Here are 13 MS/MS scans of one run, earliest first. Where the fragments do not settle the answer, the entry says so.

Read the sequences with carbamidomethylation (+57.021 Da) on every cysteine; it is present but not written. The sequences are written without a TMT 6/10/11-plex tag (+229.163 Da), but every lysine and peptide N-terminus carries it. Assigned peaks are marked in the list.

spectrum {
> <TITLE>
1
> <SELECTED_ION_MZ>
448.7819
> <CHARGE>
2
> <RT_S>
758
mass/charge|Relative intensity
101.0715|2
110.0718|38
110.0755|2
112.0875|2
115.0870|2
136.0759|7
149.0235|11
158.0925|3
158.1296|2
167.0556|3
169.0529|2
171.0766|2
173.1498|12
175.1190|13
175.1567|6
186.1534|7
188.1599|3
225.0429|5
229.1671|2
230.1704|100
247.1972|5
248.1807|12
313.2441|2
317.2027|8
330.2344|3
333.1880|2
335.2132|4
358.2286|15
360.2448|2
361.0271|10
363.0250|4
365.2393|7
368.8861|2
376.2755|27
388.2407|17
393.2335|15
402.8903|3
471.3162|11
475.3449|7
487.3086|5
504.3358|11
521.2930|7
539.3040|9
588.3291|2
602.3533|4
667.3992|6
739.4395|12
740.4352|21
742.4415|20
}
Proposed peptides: not identified

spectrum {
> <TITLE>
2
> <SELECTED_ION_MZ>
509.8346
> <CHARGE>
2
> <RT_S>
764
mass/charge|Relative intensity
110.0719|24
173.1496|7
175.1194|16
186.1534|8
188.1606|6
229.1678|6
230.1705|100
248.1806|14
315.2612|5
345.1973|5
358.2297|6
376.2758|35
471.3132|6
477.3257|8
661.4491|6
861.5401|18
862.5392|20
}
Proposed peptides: no reliable match

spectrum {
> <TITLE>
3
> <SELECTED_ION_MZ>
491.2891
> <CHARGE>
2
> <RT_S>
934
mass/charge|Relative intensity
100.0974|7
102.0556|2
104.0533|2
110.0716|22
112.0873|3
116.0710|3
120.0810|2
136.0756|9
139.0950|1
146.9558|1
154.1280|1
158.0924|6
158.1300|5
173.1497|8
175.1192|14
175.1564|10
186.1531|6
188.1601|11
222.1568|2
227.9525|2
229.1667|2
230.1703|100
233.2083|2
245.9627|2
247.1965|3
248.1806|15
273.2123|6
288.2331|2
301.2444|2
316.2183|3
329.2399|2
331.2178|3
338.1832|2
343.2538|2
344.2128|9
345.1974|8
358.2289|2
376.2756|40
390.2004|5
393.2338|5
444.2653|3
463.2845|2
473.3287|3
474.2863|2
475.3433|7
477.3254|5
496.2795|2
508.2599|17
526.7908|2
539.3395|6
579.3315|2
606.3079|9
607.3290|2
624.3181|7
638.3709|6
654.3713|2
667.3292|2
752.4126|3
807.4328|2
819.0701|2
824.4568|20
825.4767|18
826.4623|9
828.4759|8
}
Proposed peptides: none found

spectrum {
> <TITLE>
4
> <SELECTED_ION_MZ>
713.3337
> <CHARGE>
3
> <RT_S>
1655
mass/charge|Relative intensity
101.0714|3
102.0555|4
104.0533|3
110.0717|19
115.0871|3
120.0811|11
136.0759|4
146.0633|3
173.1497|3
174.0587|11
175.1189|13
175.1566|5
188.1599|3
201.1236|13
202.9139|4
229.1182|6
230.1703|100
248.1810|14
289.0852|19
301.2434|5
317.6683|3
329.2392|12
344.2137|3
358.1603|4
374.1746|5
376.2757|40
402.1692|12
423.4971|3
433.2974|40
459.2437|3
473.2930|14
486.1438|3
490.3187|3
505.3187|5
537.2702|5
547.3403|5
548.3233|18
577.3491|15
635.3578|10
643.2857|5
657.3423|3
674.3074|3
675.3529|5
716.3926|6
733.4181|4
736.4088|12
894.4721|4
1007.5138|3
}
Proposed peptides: unidentified

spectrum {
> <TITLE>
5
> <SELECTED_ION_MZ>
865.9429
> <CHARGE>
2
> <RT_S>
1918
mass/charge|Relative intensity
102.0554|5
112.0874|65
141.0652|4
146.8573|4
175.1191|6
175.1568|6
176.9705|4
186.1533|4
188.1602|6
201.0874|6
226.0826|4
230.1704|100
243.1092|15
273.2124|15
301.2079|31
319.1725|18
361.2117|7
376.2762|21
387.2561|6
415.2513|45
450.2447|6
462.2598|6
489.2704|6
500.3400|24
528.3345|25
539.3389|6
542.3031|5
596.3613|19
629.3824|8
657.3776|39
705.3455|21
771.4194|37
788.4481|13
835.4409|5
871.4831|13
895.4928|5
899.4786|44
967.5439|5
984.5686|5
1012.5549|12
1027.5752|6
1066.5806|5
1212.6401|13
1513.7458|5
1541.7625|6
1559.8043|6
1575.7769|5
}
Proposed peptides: unassigned

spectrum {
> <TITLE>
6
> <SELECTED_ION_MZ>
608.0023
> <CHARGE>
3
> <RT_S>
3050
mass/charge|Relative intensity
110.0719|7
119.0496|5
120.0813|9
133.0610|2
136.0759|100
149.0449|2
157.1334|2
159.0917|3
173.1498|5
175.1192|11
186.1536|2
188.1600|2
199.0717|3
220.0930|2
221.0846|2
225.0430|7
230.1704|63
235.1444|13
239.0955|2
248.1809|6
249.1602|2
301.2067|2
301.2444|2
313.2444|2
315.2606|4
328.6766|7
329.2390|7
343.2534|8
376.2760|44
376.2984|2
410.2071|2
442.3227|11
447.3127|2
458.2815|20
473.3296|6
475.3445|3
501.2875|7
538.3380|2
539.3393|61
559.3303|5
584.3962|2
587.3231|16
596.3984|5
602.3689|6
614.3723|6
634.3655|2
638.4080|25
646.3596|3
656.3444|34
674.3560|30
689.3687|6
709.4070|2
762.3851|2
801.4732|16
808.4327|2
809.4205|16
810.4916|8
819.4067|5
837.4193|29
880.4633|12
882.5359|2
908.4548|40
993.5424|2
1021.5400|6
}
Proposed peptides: none found

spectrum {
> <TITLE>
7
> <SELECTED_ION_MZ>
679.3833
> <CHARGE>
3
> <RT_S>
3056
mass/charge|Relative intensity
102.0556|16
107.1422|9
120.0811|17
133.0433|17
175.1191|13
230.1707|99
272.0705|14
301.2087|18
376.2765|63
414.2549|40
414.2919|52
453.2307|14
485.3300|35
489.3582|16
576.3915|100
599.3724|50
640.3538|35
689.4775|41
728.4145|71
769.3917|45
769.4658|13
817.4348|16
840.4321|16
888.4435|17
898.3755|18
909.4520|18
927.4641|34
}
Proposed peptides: no confident match
Several fragments fit a peptide of similar m/z: AIANECQANFISIK, 3+, precursor 679.71. Ions: y_1 376.2765 | b_2 414.2919 | b_3 485.3300 | y_2 489.3582 | y_3 576.3915 | b_4 599.3724 | y_4 689.4775 | b_5 728.4145 | b_6 888.4435

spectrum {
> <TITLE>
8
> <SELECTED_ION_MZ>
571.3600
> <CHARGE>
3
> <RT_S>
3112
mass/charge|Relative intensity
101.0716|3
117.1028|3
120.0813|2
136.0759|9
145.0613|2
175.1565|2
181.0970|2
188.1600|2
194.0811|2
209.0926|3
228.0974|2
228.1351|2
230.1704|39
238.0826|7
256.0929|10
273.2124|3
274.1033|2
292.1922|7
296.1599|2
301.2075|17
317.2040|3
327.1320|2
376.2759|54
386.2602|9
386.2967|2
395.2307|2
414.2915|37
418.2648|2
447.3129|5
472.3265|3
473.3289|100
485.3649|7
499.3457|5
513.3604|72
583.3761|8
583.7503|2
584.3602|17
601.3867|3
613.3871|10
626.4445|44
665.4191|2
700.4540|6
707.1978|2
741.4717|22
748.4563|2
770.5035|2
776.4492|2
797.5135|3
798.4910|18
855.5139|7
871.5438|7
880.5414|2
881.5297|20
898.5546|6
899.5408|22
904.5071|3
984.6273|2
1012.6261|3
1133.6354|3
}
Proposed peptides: no confident match
Several fragments fit a peptide of similar m/z: ALVLNGTLVQPK, 3+, precursor 571.03. Ions: y_1 376.2759 | b_2 414.2915 | y_2 473.3289 | b_3 513.3604 | y_3 601.3867 | b_4 626.4445 | y_4 700.4540 | b_6 797.5135 | b_7 898.5546

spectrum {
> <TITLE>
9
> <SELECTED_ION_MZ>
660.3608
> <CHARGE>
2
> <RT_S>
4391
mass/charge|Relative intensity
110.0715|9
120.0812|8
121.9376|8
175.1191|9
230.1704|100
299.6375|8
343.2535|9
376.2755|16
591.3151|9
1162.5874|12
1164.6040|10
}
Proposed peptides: unassigned

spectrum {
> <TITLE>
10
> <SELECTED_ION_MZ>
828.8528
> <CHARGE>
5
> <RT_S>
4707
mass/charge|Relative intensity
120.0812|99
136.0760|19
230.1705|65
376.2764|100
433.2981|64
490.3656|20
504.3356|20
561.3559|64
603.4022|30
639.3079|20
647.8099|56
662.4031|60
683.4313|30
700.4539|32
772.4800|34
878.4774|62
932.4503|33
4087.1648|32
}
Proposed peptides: not identified

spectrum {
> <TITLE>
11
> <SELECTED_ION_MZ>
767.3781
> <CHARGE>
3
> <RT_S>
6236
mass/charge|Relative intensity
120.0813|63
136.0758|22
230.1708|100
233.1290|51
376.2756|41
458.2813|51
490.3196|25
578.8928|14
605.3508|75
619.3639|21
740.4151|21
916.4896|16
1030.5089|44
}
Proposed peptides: unknown

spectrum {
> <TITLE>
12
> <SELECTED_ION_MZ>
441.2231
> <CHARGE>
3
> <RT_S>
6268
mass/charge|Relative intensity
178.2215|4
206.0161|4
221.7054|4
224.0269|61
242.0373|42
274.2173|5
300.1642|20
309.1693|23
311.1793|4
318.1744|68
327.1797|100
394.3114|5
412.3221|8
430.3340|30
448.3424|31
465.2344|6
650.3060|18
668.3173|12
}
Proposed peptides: no reliable match

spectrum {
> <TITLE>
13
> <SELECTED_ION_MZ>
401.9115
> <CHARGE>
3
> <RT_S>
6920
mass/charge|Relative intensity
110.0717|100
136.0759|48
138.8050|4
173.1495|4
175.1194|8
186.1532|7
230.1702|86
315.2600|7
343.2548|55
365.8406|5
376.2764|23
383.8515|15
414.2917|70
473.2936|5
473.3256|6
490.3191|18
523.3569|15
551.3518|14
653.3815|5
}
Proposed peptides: no peptide assigned

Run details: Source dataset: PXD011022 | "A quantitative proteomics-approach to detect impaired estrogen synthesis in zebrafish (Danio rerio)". Source species: Danio rerio. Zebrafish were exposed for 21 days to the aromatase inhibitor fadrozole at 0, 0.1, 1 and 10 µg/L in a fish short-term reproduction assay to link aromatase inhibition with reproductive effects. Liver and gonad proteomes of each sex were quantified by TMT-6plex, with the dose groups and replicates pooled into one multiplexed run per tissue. Sample details: material: testis; time: 21 days exposure. Enzyme used for proteolysis: trypsin. The data come from Q Exactive.